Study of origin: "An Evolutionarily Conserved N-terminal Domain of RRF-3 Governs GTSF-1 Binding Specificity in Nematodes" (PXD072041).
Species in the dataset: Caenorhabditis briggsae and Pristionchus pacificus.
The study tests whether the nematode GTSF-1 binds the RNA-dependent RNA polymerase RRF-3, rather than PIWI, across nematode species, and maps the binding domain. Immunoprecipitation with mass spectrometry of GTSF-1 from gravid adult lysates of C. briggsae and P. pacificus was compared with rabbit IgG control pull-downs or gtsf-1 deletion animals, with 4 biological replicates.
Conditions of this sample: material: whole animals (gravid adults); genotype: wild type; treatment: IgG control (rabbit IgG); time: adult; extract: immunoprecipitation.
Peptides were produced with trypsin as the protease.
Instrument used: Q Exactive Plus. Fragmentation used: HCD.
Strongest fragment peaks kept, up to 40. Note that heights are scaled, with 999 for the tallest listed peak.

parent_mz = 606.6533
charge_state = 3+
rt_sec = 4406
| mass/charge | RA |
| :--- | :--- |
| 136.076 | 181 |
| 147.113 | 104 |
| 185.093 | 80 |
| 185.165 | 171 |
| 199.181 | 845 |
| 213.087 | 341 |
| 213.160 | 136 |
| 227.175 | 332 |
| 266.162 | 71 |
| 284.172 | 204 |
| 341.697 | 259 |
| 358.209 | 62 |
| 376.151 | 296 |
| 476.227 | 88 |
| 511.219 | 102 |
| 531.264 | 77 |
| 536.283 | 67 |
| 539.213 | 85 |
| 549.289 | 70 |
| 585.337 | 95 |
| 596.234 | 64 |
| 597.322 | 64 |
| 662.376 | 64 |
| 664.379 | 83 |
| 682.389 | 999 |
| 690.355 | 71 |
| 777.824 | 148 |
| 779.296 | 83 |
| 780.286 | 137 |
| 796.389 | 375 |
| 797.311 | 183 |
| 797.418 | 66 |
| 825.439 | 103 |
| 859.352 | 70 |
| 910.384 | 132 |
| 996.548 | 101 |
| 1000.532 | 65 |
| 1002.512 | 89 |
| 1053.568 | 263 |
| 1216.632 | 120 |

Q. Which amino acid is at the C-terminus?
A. Residue: lysine (K).

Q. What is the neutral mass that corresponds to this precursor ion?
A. Evaluating 3 × (m/z − 1.00728) gives 1816.938 Da.

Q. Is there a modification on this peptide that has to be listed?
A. Negative.

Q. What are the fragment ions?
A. 147.113 y1 +K; 284.172 y2 +H; 585.337 y5 +STI; 682.389 y6 +P; 341.697 y6^2+; 996.548 y9 +SNL; 1053.568 y10 +G; 1216.632 y11 +Y; 690.355 y12^2+ +Y; 796.389 y14^2+ +PD; 531.264 y14^3+; 227.175 b2 +IL; 266.162 y2-H2O; 664.379 y6-H2O; 199.181 a2; 185.093 internal-PS; 213.087 internal-PD; 376.151 internal-PDY; 536.283 internal-PSTIH; 539.213 internal-PDYY; 596.234 internal-PDYYG; 136.076 Imm-Y

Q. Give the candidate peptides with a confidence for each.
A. ILPDYYGSNLPSTIHK
Match probability: 99%
Close rivals: n/a